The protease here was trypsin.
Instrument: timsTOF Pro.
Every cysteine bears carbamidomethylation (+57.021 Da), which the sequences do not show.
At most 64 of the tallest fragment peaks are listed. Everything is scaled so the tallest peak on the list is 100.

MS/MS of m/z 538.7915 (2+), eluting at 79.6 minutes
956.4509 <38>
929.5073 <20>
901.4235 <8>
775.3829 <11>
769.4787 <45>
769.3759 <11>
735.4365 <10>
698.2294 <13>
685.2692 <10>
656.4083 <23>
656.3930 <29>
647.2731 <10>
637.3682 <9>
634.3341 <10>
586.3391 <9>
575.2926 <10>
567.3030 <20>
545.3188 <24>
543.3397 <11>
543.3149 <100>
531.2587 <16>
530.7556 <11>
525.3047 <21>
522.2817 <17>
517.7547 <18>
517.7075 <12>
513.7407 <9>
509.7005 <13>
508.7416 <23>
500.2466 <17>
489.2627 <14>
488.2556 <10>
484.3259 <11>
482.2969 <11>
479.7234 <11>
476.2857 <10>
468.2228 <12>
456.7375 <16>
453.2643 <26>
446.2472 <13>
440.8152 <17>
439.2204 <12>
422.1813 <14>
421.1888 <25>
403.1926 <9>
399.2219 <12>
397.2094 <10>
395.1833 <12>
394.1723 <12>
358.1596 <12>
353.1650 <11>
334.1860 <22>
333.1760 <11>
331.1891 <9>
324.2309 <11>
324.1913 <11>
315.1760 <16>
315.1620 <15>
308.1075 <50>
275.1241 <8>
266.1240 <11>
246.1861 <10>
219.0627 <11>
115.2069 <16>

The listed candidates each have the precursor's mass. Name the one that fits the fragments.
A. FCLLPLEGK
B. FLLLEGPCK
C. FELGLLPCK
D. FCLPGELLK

A, i.e. FCLLPLEGK.

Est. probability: 99%
Peak identities: b2+ (308.11) | y3-H2O+ (315.16) | y3+ (333.18) | int PLEG (397.21) | b3+ (421.19) | y5-H2O+ (525.30) | y5+ (543.31) | y6+ (656.39) | y7+ (769.48) | y8+ (929.51)